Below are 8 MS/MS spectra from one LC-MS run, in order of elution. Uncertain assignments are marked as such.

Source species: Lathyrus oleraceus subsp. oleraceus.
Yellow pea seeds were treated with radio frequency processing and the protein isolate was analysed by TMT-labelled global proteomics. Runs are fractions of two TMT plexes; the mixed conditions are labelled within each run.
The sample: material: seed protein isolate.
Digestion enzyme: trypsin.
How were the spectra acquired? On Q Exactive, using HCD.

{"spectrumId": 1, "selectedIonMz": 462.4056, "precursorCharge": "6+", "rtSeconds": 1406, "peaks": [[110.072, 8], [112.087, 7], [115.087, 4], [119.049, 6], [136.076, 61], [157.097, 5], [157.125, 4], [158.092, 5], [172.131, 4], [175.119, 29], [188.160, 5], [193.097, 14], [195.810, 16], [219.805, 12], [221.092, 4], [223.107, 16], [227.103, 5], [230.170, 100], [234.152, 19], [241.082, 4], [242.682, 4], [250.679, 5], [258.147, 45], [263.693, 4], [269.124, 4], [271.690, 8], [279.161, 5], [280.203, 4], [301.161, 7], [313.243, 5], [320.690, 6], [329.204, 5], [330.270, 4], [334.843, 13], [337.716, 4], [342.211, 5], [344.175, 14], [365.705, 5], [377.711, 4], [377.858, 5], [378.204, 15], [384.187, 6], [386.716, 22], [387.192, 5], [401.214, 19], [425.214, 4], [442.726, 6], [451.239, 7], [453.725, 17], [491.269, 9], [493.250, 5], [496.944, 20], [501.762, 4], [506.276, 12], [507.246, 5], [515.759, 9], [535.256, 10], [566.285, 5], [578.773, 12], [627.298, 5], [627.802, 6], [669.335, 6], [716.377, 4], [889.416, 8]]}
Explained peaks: none
Matches: no reliable match
Observed mass: 2768.390 Da

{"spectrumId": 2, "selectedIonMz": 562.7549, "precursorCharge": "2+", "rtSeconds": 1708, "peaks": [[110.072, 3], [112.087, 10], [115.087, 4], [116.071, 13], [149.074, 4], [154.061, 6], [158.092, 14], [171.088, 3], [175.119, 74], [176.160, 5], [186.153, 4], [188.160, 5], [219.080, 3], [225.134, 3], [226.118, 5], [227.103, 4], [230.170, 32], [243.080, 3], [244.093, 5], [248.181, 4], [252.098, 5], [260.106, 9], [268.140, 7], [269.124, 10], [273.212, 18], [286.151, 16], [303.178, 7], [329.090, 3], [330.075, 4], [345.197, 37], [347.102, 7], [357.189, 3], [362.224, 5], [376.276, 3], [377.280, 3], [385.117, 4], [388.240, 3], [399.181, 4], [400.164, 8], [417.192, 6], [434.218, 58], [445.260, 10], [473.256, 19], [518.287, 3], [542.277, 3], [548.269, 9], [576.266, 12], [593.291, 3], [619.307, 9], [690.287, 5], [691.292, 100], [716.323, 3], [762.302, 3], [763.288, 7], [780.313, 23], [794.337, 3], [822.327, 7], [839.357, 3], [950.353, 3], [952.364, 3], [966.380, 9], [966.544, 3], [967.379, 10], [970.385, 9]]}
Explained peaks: 175.12 y1; 303.18 y2; 434.22 y3; 780.31 y6; 345.20 b1; 473.26 b2; 576.27 b3; 691.29 b4; 822.33 b5; 158.09 y1-NH3; 286.15 y2-NH3; 417.19 y3-NH3; 762.30 y6-H2O; 763.29 y6-NH3; 445.26 a2; 548.27 a3; 794.34 a5; 260.11 int MQ; 347.10 int QCD; 112.09 Imm-R-NH3; 230.17 cleaved tag
Matches:
1. [+229.1629]-DQCDMQR (probable)
Species: Pisum sativum
Observed mass: 1123.495 Da

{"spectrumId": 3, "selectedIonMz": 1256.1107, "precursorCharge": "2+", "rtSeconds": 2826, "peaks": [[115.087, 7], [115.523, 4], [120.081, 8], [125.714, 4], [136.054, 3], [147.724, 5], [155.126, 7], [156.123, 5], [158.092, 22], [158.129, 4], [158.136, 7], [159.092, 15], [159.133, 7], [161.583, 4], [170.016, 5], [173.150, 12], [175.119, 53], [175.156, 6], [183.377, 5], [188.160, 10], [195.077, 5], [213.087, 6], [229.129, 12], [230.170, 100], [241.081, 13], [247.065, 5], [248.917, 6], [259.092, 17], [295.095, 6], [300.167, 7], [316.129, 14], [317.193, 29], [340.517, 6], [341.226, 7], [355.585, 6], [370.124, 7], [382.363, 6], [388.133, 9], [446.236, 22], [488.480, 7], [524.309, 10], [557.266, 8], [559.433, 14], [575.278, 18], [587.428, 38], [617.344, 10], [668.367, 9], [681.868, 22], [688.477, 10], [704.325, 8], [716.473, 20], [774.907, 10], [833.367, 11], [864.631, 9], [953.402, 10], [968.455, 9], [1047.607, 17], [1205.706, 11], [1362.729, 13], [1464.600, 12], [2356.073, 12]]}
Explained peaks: 175.12 y1; 317.19 y3; 446.24 y4; 575.28 y5; 704.33 y6; 833.37 y7; 587.43 b1; 716.47 b2; 1047.61 b5; 1362.73 b7; 774.91 b8^2+; 158.09 y1-NH3; 229.13 y2-NH3; 300.17 y3-NH3; 557.27 y5-H2O; 559.43 a1; 688.48 a2; 241.08 int EE-H2O; 259.09 int EE; 316.13 int EW; 370.12 int EEE-H2O; 388.13 int EEE; 159.09 Imm-W; 230.17 cleaved tag
Matches:
1. [TMT6plex]-K[TMT6plex]ETTEWEWEEEEEAAR with an M+1 precursor (confident)
Bonds covered: 11 of 15
Species: Pisum sativum
Observed mass: 2510.207 Da (M+1 peak)

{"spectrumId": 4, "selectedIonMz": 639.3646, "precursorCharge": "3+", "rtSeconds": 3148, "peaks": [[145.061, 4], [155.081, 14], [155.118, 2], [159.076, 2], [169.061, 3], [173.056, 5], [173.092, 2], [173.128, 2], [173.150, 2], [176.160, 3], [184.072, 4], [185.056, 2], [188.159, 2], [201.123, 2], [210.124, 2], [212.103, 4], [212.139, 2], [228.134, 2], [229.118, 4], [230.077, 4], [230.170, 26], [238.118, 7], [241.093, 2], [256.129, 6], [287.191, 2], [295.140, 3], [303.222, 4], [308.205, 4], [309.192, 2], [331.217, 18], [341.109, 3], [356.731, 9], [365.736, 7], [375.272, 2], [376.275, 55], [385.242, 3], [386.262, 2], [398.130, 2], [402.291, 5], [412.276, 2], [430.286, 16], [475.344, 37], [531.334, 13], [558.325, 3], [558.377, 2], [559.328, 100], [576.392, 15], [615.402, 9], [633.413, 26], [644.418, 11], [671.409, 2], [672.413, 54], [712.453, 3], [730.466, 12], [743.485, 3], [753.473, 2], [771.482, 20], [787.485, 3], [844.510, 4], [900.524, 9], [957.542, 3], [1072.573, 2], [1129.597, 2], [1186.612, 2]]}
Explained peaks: 376.28 y1; 475.34 y2; 576.39 y3; 633.41 y4; 730.47 y5; 365.74 y5^2+; 787.49 y6; 844.51 y7; 331.22 b1; 430.29 b2; 559.33 b3; 672.41 b4; 771.48 b5; 900.52 b6; 957.54 b7; 1072.57 b8; 1129.60 b9; 1186.61 b10; 558.38 y3-H2O; 615.40 y4-H2O; 308.21 y4-H2O^2+; 712.45 y5-H2O; 356.73 y5-H2O^2+; 385.24 y6-H2O^2+; 412.28 b2-H2O; 753.47 b5-H2O; 303.22 a1; 402.29 a2; 531.33 a3; 644.42 a4; 743.49 a5; 145.06 int GN[Deamidated]-CO; 155.08 int GP; 159.08 int GT; 173.06 int GN[Deamidated]; 173.13 int TV-CO; 201.12 int TV; 212.10 int GGP; 229.12 int VE; 230.08 int GN[Deamidated]G; 238.12 int PGT-H2O; 256.13 int PGT; 230.17 cleaved tag
Matches:
1. [TMT6plex]-TVEIVEGN[Deamidated]GGPGTVK[TMT6plex] (confident)
Error: +2.7 ppm
Bonds covered: 14 of 14
Observed mass: 1915.072 Da

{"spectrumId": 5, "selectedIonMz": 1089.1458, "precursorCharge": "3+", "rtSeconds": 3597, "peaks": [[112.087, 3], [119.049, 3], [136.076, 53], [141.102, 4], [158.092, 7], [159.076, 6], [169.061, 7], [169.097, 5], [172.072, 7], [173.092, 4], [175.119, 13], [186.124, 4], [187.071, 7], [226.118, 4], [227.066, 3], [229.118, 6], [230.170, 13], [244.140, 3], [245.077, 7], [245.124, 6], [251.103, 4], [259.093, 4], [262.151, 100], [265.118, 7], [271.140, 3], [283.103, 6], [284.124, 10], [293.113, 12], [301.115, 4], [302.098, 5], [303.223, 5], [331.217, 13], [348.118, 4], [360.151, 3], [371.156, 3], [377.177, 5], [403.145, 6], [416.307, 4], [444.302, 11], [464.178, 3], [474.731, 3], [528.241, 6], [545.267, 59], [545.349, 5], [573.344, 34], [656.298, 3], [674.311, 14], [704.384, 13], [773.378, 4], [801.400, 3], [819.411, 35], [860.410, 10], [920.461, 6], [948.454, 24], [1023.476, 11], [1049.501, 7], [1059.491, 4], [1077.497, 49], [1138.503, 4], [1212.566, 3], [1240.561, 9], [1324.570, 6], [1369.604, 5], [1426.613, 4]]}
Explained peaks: 175.12 y1; 262.15 y2; 377.18 y3; 545.27 y5; 674.31 y6; 773.38 y7; 860.41 y8; 1023.48 y9; 1138.50 y10; 1324.57 y12; 331.22 b1; 444.30 b2; 573.34 b3; 704.38 b4; 819.41 b5; 948.45 b6; 1077.50 b7; 1240.56 b8; 1369.60 b9; 1426.61 b10; 158.09 y1-NH3; 244.14 y2-H2O; 245.12 y2-NH3; 360.15 y3-NH3; 528.24 y5-NH3; 656.30 y6-H2O; 801.40 b5-H2O; 1059.49 b7-H2O; 303.22 a1; 416.31 a2; 545.35 a3; 920.46 a6; 1049.50 a7; 1212.57 a8; 141.10 int PA-CO; 159.08 int TG; 169.06 int EG-H2O; 169.10 int PA; 172.07 int GN; 173.09 int AT; 187.07 int EG; 227.07 int DE-H2O; 229.12 int VE; 245.08 int DE; 251.10 int YS; 259.09 int EE; 265.12 int EY-CO; 271.14 int GNV; 283.10 int EGN-H2O; 284.12 int PAD; 293.11 int EY; 301.12 int EGN; 302.10 int GED; 371.16 int PADS; 403.15 int TGED; 464.18 int YEGN; 112.09 Imm-R-NH3; 136.08 Imm-Y; 230.17 cleaved tag
Matches:
1. [TMT6plex]-TLEMDEEYEGNVEATGEDYSVEPADSR with an M+1 precursor (probable)
Bonds covered: 20 of 26
Observed mass: 3264.416 Da (M+1 peak)

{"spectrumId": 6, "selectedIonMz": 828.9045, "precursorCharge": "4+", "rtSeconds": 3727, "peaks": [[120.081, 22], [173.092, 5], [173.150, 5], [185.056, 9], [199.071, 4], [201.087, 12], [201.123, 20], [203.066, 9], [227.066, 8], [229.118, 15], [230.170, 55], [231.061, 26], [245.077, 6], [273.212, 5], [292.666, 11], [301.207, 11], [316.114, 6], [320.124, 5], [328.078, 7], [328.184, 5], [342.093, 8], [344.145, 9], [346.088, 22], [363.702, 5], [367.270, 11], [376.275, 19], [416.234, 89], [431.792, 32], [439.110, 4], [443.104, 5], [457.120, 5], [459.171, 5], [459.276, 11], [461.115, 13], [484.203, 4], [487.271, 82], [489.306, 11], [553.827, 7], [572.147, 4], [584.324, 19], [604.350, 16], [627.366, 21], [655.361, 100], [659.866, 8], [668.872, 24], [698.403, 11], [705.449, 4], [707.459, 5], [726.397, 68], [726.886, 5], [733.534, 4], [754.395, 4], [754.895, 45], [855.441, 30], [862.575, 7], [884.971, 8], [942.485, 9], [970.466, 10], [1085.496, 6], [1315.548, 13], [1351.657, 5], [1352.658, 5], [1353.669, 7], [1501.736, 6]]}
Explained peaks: 376.28 y1; 733.53 y2; 367.27 y2^2+; 862.58 y3; 431.79 y3^2+; 489.31 y4^2+; 553.83 y5^2+; 604.35 y6^2+; 668.87 y7^2+; 754.90 y9^2+; 884.97 y11^2+; 942.49 y12^2+; 301.21 b1; 416.23 b2; 487.27 b3; 584.32 b4; 655.36 b5; 726.40 b6; 855.44 b7; 970.47 b8; 1085.50 b9; 1315.55 b11; 659.87 y7-H2O^2+; 273.21 a1; 459.28 a3; 627.37 a5; 698.40 a6; 173.09 int AE-CO; 201.09 int AE; 201.12 int DL-CO; 203.07 int DD-CO; 227.07 int ED-H2O; 229.12 int DL; 231.06 int DD; 245.08 int ED; 316.11 int AED; 320.12 int FGD; 344.15 int DDL; 346.09 int DDD; 459.17 int DDDL; 461.12 int DDDD; 484.20 int PAAED; 120.08 Imm-F; 230.17 cleaved tag
Matches:
1. [TMT6plex]-ADAPAAEDDDDLDLFGDETEDEK[TMT6plex]K[TMT6plex] with an M+1 precursor (confident)
Bonds covered: 20 of 23
Species: Pisum sativum
Observed mass: 3311.589 Da (M+1 peak)

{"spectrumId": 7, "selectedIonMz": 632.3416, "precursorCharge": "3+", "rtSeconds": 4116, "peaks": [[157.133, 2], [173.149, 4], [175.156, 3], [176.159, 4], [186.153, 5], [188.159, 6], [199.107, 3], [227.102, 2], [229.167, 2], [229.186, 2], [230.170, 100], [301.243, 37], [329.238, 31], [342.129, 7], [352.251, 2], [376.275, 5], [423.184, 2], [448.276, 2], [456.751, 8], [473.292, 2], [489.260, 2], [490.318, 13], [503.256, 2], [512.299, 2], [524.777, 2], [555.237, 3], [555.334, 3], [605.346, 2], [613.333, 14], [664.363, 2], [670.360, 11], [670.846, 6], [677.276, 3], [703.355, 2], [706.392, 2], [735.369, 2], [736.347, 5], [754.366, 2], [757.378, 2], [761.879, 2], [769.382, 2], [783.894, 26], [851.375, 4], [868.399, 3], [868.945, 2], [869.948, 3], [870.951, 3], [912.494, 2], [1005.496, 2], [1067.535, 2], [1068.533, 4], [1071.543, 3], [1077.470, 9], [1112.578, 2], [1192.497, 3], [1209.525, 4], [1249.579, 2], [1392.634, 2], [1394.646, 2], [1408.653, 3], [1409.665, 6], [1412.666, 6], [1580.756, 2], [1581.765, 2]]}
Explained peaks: 376.28 y1; 490.32 y2; 605.35 y3; 706.39 y4; 1112.58 y8; 613.33 y9^2+; 670.85 y10^2+; 735.37 y11^2+; 783.89 y12^2+; 329.24 b1; 555.33 b3; 670.36 b4; 1005.50 b7; 473.29 y2-NH3; 301.24 a1; 342.13 int PED; 677.28 int PEDLAE[Cation:Na]; 230.17 cleaved tag
Matches:
1. [TMT6plex]-VPEDLAEAITDNK[TMT6plex] + a sodium ion in place of a proton (+21.982 Da) (site open) (probable)
Species: Pisum sativum
Observed mass: 1894.003 Da

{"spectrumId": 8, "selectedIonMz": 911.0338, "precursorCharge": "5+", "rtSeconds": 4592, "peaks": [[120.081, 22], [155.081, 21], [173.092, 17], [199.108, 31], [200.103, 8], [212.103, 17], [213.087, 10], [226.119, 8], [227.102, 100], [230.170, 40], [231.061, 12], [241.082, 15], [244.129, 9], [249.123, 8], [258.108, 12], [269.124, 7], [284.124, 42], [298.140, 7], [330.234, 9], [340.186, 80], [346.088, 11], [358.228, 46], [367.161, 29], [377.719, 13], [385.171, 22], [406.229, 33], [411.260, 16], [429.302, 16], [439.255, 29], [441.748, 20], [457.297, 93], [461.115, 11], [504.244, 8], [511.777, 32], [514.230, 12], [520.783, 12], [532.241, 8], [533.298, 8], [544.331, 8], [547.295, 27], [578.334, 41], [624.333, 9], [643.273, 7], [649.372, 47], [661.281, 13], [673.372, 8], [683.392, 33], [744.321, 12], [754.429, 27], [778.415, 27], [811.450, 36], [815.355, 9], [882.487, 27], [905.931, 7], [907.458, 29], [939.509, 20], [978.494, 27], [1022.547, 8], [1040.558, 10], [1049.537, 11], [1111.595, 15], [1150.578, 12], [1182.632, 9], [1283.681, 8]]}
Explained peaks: 578.33 y3; 649.37 y4; 778.42 y5; 907.46 y6; 978.49 y7; 1049.54 y8; 1150.58 y9; 905.93 y15^2+; 358.23 b1; 457.30 b2; 683.39 b4; 754.43 b5; 811.45 b6; 882.49 b7; 939.51 b8; 1040.56 b9; 1111.60 b10; 1182.63 b11; 1283.68 b12; 1022.55 b9-H2O; 330.23 a1; 429.30 a2; 155.08 int PG; 173.09 int TA; 199.11 int PE-CO; 200.10 int AQ; 226.12 int TAA-H2O; 227.10 int PE; 231.06 int DD; 244.13 int TAA; 249.12 int TF; 258.11 int QE; 284.12 int PGE; 298.14 int PEA; 340.19 int PEL; 346.09 int DDD; 385.17 int PGET; 439.26 int VPEL; 461.12 int DDDD; 532.24 int PGETF; 544.33 int AK[TMT6plex]D; 661.28 int PGETFE; 673.37 int EAK[TMT6plex]D; 120.08 Imm-F; 230.17 cleaved tag
Matches:
1. [TMT6plex]-QVPEAGAGTAATAQEEDDDDVPELVPGETFETAAEEAK[TMT6plex]DS with an M+3 precursor (probable)
Bonds covered: 19 of 39
Species: Pisum sativum
Observed mass: 4550.133 Da (M+3 peak)